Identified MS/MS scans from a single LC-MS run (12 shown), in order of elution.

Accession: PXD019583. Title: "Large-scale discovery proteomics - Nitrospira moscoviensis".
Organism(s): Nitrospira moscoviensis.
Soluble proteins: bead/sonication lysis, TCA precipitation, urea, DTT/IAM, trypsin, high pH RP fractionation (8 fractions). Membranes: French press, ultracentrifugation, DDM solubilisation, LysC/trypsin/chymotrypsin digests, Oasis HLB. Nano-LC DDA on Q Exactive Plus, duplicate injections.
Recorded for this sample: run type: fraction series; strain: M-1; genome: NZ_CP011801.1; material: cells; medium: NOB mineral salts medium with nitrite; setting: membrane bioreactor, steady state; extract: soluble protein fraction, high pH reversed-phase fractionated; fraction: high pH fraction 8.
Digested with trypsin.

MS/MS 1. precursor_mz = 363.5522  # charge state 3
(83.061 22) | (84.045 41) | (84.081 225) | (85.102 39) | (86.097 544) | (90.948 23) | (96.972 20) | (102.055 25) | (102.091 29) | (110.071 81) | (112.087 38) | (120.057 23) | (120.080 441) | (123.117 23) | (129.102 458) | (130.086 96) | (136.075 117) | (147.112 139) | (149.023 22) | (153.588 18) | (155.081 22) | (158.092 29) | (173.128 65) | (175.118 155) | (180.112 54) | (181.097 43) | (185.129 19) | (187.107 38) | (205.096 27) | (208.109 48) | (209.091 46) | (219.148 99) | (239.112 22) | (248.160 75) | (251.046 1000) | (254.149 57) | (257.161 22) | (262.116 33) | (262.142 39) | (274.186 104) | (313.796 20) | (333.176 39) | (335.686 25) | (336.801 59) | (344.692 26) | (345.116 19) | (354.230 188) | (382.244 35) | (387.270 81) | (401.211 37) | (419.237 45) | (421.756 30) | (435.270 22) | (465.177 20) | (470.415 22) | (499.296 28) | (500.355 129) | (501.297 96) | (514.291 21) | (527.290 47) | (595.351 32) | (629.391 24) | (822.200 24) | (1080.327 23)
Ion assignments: 147.112 y1+ +K; 248.160 y2+ +T; 501.297 y5+ +PGV; 629.391 y6+ +K; 421.756 y9++ +GGV; 129.102 y1-H2O+; 130.086 y1-NH3+; 219.148 a2+; 84.081 imm K-NH3; 120.080 imm F
Leading candidate: VFGGVKPGVTK
Probability correct: 99%

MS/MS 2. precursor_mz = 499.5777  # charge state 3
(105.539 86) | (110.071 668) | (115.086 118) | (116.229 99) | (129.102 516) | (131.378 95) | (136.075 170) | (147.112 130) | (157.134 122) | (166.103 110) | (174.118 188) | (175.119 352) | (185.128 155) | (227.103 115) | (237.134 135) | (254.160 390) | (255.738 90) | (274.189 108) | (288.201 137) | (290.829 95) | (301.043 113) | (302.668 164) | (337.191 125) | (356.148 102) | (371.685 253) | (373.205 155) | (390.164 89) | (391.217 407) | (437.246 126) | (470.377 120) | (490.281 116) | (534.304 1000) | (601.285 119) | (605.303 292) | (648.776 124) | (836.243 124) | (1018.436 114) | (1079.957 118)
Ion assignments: 175.119 y1+ +R; 274.189 y2+ +V; 437.246 y3+ +Y; 534.304 y4+ +P; 254.160 b2+ +RP; 391.217 b3+ +H; 490.281 b4+ +V; 302.668 b5++ +N; 237.134 b2-NH3+; 373.205 b3-H2O+; 110.071 imm H; 136.075 imm Y
Leading candidate: RPHVNEDDPYVR
Probability correct: 99%

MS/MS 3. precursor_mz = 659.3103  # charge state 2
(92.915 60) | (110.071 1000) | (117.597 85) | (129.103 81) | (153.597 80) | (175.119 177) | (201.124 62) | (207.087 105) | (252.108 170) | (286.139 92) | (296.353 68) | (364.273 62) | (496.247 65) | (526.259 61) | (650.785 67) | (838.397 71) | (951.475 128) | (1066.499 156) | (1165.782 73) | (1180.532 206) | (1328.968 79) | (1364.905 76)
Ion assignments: 175.119 y1+ +R; 496.247 y4+ +GYT; 838.397 y7+ +ENV; 951.475 y8+ +L; 1066.499 y9+ +D; 1180.532 y10+ +N; 252.108 b2+ +HN; 650.785 prec-NH3++; 110.071 imm H
Leading candidate: HNDLENVGYTR
Probability correct: 99%

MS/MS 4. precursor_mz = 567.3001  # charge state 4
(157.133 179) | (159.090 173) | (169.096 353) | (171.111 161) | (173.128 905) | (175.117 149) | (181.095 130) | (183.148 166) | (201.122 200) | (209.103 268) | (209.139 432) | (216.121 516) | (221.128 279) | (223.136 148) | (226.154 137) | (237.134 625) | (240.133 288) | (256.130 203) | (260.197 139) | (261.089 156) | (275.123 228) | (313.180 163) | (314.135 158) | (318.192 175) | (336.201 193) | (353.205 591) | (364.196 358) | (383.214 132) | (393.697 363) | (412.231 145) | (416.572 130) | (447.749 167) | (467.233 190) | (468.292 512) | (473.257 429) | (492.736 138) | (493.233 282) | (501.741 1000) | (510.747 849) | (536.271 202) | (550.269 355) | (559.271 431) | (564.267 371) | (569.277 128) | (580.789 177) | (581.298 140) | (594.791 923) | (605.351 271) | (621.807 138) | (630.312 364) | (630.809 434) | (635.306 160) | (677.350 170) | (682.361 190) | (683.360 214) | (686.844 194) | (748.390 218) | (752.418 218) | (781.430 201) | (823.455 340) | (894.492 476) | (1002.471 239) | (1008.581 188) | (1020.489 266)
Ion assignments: 260.197 y2+ +LK; 468.292 y4+ +HA; 605.351 y5+ +H; 752.418 y6+ +F; 823.455 y7+ +A; 412.231 y7++; 894.492 y8+ +A; 447.749 y8++; 677.350 y19+++; 237.134 b2+ +HV; 336.201 b3+ +V; 473.257 b4+ +H; 393.697 b7++ +PTD; 467.233 b8++ +F; 1020.489 b9+ +S; 510.747 b9++; 559.271 b10++ +P; 594.791 b11++ +A; 630.312 b12++ +A; 318.192 b3-H2O+; 1002.471 b9-H2O+; 501.741 b9-H2O++; 550.269 b10-H2O++; 209.139 a2+; 169.096 int(PA); 209.103 int(HA); 240.133 int(PAA); 256.130 int(SPA); 275.123 int(HH); 314.135 int(PTD); 630.809 b12++ iso1
Leading candidate: HVVHPTDFSPAALAAFHHALK
Probability correct: 99%

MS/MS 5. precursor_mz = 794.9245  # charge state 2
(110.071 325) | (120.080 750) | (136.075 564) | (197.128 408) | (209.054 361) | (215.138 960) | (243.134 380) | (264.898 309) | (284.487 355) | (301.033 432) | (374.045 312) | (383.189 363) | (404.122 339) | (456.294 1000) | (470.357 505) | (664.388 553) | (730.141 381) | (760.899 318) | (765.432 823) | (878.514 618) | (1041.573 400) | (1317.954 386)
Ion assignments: 456.294 y4+; 664.388 y6+ +AH; 765.432 y7+ +T; 878.514 y8+ +I; 1041.573 y9+ +Y; 243.134 b2+ +EL; 383.189 b4-H2O+; 215.138 a2+; 110.071 imm H; 120.080 imm F; 136.075 imm Y
Leading candidate: ELTGFYITAHPLAR
Probability correct: 90%

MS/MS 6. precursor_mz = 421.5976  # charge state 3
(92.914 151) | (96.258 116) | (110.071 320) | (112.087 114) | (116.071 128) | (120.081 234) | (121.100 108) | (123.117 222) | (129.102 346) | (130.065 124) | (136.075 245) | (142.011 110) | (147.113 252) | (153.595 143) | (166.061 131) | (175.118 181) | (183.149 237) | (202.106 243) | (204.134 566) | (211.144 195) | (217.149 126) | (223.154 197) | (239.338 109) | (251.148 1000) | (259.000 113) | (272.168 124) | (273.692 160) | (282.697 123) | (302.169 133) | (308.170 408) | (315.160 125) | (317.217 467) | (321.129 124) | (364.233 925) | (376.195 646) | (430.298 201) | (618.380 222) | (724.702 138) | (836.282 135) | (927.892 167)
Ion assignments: 147.113 y1+ +K; 204.134 y2+ +G; 317.217 y3+ +L; 430.298 y4+ +L; 618.380 y6+ +ST; 251.148 b2+ +LH; 364.233 b3+ +I; 129.102 y1-H2O+; 223.154 a2+; 183.149 int(IP-CO); 211.144 int(IP); 302.169 int(STL); 110.071 imm H
Leading candidate: LHIPIASTLLGK
Probability correct: 99%

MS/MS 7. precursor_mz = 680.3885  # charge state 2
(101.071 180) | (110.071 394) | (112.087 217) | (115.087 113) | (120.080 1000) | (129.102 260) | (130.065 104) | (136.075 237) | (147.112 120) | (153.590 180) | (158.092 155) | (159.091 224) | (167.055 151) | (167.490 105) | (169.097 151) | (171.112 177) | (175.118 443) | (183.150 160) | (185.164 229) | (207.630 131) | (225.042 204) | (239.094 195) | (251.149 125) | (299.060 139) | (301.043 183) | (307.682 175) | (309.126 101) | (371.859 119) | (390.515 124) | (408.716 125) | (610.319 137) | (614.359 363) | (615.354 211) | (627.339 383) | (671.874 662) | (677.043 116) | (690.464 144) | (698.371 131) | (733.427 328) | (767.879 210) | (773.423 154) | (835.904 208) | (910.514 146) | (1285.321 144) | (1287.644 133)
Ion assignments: 175.118 y1+ +R; 733.427 y7+; 627.339 b5+; 698.371 b6+ +A; 158.092 y1-NH3+; 610.319 b5-NH3+; 671.874 prec-NH3++; 112.087 imm R-NH3; 120.080 imm F
Leading candidate: RLIEDAIVAFGR
Probability correct: 90%

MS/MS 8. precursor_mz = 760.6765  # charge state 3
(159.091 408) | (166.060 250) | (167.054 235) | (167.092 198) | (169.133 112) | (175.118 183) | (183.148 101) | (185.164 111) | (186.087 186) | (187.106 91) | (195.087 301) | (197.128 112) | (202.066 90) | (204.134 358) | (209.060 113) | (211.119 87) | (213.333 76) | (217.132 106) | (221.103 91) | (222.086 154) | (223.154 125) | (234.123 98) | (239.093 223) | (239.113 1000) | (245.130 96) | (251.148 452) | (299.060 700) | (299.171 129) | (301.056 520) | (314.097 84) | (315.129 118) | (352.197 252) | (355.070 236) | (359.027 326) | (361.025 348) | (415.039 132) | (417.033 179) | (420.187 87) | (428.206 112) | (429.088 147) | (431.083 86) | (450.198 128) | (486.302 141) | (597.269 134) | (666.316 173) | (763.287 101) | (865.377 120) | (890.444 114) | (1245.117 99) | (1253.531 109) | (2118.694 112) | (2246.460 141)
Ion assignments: 204.134 y2+ +GK; 450.198 y4+ +MD; 597.269 y5+ +F; 865.377 y7+ +HM; 1253.531 y10+ +TWT; 239.113 b2+ +TH; 352.197 b3+ +I; 666.316 b6+ +GQE; 187.106 y2-NH3+; 221.103 b2-H2O+; 211.119 a2+; 299.171 int(IGQ); 315.129 int(GQE); 159.091 imm W
Leading candidate: THIGQEVDFTWTHMFMDGK
Probability correct: 90%

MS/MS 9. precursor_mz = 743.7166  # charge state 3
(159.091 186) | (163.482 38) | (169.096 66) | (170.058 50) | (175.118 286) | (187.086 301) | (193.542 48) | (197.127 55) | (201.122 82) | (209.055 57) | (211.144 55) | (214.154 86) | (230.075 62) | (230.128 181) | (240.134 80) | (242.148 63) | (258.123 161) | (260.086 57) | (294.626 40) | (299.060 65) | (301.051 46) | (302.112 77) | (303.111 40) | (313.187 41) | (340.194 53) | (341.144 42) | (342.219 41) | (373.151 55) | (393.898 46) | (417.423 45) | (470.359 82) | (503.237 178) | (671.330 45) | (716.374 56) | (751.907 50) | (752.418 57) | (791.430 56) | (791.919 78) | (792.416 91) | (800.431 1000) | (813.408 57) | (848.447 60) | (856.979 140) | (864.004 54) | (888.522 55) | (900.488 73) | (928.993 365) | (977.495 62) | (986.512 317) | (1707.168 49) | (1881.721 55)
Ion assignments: 175.118 y1+ +R; 751.907 y14++; 800.431 y15++ +P; 856.979 y16++ +L; 900.488 y17++ +S; 928.993 y18++ +G; 986.512 y19++ +D; 258.123 b2+ +AW; 373.151 b3+ +D; 791.430 y15-H2O++; 791.919 y15-NH3++; 230.128 a2+; 169.096 int(PA); 201.122 int(SL); 211.144 int(LP); 240.134 int(PAA); 260.086 int(DGS); 302.112 int(WD); 159.091 imm W; 792.416 y15-NH3++ iso1
Leading candidate: AWDGSLPAAQSGASLMEILRR
Probability correct: 90%

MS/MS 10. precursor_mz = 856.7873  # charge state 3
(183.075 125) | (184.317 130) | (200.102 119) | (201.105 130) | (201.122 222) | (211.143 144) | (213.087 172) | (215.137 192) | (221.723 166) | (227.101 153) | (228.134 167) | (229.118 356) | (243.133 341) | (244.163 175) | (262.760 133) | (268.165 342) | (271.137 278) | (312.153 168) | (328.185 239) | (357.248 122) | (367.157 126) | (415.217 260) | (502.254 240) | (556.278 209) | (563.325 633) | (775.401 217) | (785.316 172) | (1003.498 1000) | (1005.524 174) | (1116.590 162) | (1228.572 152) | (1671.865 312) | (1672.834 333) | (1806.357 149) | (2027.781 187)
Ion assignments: 244.163 y2+ +PK; 563.325 y4+ +YR; 775.401 y6+ +PD; 1003.498 y8+ +PM; 502.254 y8++; 1116.590 y9+ +I; 1671.865 y14+; 415.217 b4+; 268.165 b3-H2O+; 200.102 int(AQ); 211.143 int(IP); 213.087 int(PD); 215.137 int(TL); 228.134 int(QV); 243.133 int(LE); 271.137 int(AAQ); 312.153 int(VPD); 556.278 int(PDVMI)
Leading candidate: ATLEIAAQVPDVMIIPMPDYRPK
Probability correct: 90%

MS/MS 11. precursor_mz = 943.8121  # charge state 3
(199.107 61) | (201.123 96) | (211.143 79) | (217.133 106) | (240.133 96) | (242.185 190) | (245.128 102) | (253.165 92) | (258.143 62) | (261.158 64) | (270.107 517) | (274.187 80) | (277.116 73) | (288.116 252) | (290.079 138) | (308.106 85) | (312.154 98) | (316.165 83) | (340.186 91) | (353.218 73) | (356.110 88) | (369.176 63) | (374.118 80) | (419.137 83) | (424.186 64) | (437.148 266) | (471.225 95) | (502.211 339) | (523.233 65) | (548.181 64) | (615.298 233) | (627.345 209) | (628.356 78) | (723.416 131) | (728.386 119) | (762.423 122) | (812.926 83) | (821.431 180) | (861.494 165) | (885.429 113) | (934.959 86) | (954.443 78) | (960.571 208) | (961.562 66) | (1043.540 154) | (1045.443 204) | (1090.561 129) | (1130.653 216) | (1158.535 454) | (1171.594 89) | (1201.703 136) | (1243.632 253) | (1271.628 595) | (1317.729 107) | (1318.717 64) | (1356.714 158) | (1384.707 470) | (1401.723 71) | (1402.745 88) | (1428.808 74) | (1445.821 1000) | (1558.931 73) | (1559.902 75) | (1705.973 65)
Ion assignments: 762.423 y6+; 861.494 y7+ +V; 960.571 y8+ +V; 1130.653 y10+ +GI; 1201.703 y11+ +A; 1445.821 y13+ +PF; 723.416 y13++; 1558.931 y14+ +L; 1705.973 y15+ +F; 1171.594 y20++; 288.116 b3+ +GTE; 1428.808 y13-NH3+; 270.107 b3-H2O+; 369.176 b4-H2O+; 316.165 int(PFA); 419.137 int(EFC(cam)-H2O); 437.148 int(EFC(cam))
Leading candidate: GTEVTAEFC(cam)EFLPFAGIVVNTRPFK
Probability correct: 90%

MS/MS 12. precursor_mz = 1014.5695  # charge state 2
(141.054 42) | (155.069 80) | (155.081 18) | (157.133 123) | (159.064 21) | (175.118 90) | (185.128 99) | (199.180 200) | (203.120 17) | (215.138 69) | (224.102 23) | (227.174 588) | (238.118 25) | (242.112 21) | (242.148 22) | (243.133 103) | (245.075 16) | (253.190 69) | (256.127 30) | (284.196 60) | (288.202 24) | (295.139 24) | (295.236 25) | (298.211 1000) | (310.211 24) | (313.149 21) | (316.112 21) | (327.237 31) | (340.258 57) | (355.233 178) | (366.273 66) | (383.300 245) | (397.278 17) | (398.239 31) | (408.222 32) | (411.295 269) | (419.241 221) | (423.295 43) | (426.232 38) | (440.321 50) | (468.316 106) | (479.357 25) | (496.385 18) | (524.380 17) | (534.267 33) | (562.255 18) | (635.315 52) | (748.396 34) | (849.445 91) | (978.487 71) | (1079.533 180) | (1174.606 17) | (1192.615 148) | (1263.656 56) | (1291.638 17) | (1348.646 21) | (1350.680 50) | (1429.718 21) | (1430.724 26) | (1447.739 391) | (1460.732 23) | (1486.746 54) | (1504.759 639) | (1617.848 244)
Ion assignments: 175.118 y1+ +R; 288.202 y2+ +L; 419.241 y3+ +M; 534.267 y4+ +D; 635.315 y5+ +T; 748.396 y6+ +L; 849.445 y7+ +T; 978.487 y8+ +E; 1079.533 y9+ +T; 1192.615 y10+ +L; 1263.656 y11+ +A; 1350.680 y12+ +S; 1447.739 y13+ +P; 1504.759 y14+ +G; 1617.848 y15+ +I; 227.174 b2+ +LL; 298.211 b3+ +A; 411.295 b4+ +I; 524.380 b5+ +I; 1174.606 y10-H2O+; 1429.718 y13-H2O+; 1430.724 y13-NH3+; 1486.746 y14-H2O+; 199.180 a2+; 383.300 a4+; 496.385 a5+; 155.081 int(GP); 157.133 int(LA-CO); 185.128 int(LA); 215.138 int(LT); 224.102 int(GPS-H2O); 238.118 int(PSA-H2O); 242.112 int(GPS); 256.127 int(PSA); 284.196 int(IIG); 313.149 int(GPSA); 355.233 int(AIIG)
Leading candidate: LLAIIGPSALTETLTDMLR
Probability correct: 99%